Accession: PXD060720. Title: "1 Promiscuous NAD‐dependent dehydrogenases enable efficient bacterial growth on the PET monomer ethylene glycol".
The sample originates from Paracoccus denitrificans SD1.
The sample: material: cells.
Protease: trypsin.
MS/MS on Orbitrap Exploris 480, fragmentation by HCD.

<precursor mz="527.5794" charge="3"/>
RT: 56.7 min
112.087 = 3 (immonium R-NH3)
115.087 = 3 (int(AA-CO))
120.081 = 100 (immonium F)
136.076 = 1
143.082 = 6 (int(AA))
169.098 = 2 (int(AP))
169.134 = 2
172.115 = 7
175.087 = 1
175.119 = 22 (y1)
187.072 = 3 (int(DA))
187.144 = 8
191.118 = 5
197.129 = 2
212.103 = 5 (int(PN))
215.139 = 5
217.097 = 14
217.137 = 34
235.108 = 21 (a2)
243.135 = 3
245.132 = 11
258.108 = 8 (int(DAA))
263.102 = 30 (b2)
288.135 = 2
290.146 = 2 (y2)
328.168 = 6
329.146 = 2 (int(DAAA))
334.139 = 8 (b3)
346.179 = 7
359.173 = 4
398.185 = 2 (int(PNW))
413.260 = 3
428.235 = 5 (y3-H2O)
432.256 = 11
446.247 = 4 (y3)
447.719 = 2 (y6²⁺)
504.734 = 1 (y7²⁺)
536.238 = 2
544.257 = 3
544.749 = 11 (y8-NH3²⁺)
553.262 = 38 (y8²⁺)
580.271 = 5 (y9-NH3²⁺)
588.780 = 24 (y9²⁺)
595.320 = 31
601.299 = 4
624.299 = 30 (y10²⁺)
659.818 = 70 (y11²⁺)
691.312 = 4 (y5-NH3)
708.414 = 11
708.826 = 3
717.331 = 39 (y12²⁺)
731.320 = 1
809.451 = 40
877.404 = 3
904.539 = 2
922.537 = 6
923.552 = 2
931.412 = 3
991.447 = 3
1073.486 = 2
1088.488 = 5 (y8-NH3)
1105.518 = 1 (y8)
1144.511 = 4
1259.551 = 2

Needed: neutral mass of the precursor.
1579.716 Da = 3 × (m/z − 1.00728).

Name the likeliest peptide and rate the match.
  FDAAAPNWFDRDR (99%)
Probable co-eluting peptide: MLTIYGVTR (2+), giving b2 (245.132) | b3 (346.179) | y4 (432.256) | y5 (595.320) | y7 (809.451) | y8 (922.537)